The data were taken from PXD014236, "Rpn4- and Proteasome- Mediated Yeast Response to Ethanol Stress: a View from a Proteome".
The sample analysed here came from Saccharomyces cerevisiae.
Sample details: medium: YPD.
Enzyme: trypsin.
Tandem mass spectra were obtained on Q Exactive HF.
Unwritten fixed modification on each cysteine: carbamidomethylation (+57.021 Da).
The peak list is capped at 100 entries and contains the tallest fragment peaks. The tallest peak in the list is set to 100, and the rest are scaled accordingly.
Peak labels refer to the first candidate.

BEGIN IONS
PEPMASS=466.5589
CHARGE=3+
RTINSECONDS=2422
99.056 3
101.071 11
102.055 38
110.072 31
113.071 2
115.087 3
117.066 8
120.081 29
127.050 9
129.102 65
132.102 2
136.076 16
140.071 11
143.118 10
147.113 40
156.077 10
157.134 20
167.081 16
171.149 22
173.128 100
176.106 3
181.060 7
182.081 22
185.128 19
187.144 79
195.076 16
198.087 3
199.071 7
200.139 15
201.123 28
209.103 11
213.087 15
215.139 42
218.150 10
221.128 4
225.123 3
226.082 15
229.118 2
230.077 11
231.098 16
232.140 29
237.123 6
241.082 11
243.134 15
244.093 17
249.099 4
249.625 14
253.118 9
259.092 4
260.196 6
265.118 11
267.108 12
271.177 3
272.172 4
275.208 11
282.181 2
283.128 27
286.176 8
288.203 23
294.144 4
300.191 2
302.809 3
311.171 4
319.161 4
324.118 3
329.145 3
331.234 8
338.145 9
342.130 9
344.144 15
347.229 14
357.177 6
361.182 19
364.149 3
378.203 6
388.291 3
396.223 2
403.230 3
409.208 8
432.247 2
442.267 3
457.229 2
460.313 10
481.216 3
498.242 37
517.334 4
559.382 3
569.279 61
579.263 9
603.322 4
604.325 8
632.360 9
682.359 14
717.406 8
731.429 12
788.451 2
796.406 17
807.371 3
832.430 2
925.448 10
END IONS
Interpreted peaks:
- y5, 569.279
- a1, 102.055
- y4, 498.242
- H immonium, 110.072
- y2, 232.140
- y3, 361.182
- y7, 796.406
- a2, 231.098
- y4^2, 249.625
- y6, 682.359
- b2-18, 241.082
- y8, 925.448
- b3-18, 342.130
- internal-AHE, 338.145
- internal-LEN, 357.177
- b2, 259.092
- y4-17, 481.216
ID: EETLENIAHEGR, near certain, 99%
Mods: none; Calculated monoisotopic mass: 1396.6583 Da; Precursor mass error: -2.4 ppm; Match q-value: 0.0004; Source protein: tRNA(Thr) (cytosine(32)-N(3))-methyltransferase (ABP140, Q08641); Taxon: Saccharomyces cerevisiae; Precursor neutral mass: 1396.655 Da